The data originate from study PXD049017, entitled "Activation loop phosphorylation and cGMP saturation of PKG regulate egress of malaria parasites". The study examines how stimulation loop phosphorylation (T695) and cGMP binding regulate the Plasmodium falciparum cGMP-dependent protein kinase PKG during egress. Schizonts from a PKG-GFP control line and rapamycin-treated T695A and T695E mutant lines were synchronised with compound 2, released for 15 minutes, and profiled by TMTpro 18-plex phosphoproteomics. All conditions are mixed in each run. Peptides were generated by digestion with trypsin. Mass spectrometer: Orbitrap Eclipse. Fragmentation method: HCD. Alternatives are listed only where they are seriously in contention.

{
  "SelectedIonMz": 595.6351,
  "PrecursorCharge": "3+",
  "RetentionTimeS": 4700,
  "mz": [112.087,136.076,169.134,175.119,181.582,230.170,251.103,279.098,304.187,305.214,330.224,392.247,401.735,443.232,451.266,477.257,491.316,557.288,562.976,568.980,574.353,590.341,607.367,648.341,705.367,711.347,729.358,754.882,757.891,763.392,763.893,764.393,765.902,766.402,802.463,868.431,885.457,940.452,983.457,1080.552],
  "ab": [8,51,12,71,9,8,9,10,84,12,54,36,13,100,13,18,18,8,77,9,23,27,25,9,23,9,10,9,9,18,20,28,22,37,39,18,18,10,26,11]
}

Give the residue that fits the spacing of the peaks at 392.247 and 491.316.
They sit 99.069 apart, and that matches valine (V) (residue mass 99.068).

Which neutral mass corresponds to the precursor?
It is 1783.883 Da, since (m/z − 1.00728) × 3 gives that value.

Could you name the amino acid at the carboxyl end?
Arginine, symbol R.

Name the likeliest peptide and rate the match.
1. [TMTpro]-SVT[Phospho]IDYDLYRR	99%

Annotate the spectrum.
443.232 (y6++); 304.187 (y4++); 562.976 (precursor-H3PO4+++); 175.119 (y1); 136.076 (immonium Y); 802.463 (b5-H3PO4); 392.247 (b1); 590.341 (y4-NH3); 983.457 (y7-NH3); 607.367 (y4); 705.367 (y5-NH3); 574.353 (b3-H3PO4); 491.316 (b2); 885.457 (y6); 477.257 (y3-NH3); 868.431 (y6-NH3); 305.214 (intact tag); 1080.552 (b7-H3PO4); 279.098 (internal DY); 648.341 (y10-H3PO4++); 251.103 (internal DY-CO); 557.288 (y8++); 112.087 (immonium R-NH3)

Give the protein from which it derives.
Uncharacterized protein (PF3D7_1445700, Q8IL16), residues 213 to 223.